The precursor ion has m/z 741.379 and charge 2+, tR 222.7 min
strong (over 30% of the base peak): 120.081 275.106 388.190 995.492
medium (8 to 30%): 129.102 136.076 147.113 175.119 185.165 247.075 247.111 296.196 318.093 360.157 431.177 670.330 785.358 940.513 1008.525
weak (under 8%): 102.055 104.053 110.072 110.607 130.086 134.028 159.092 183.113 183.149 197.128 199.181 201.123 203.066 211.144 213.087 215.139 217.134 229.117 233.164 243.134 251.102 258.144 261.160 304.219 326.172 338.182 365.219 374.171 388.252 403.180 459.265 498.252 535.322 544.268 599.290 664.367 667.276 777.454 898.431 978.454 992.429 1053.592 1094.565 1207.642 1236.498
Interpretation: IC[+58.0055]LVPLDAFNYR
Confidence: almost certain
Close rivals: nothing close
Modifications: carboxymethylation on C2
Elemental formula: C68H104N16O19S
Monoisotopic mass: 1480.7384 Da
Matched intensity: 60%
Bonds covered: 9 of 11
Measured neutral mass: 1480.743 Da
Peak annotations: 995.492 -> y(8) | 275.106 -> b(2) | 388.190 -> b(3) | 120.081 -> imm F | 247.111 -> a(2) | 670.330 -> y(5) | 136.076 -> imm Y | 175.119 -> y(1) | 785.358 -> y(6) | 201.123 -> LD-CO internal | 1094.565 -> y(9) | 183.149 -> PL-CO internal | 498.252 -> y(8)++ | 374.171 -> C[+58.0055]LV internal | 229.117 -> LD internal | 1207.642 -> y(10) | 898.431 -> y(7) | 978.454 -> y(8)-NH3 | 211.144 -> PL internal | 326.172 -> PLD internal | 599.290 -> y(4) | 338.182 -> y(2) | 197.128 -> VP internal

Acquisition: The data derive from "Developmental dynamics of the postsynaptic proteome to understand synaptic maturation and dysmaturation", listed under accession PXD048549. The study covers Callithrix jacchus and Mus musculus. Sample conditions: health: normal; time: adult; extract: postsynaptic density fraction. Enzyme used for proteolysis: trypsin. MS2 spectra: HCD, acquired on Q Exactive HF-X.